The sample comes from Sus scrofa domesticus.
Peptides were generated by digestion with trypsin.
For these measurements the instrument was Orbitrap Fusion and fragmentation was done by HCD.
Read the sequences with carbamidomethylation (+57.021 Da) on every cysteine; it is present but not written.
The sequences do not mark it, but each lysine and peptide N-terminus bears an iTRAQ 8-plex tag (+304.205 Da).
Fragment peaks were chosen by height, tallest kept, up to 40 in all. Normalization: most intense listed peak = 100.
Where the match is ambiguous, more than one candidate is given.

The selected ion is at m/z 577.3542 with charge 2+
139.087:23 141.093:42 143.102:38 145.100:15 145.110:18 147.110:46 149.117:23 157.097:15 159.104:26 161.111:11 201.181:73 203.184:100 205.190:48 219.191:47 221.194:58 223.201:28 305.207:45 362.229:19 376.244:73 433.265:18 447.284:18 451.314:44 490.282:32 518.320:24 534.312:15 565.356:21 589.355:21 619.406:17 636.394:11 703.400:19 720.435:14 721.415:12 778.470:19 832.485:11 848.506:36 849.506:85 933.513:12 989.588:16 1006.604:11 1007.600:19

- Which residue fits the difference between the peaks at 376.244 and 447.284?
  The spacing comes out at 71.040. That corresponds to alanine (A), residue mass 71.037.

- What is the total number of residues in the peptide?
  Length: 7 residues.

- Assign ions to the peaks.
  451.314 -> y1, 565.356 -> y3, 636.394 -> y4, 778.470 -> y6, 376.244 -> b1, 447.284 -> b2, 518.320 -> b3, 589.355 -> b4, 703.400 -> b6

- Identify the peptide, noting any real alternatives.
  * AAAAGGK (very high)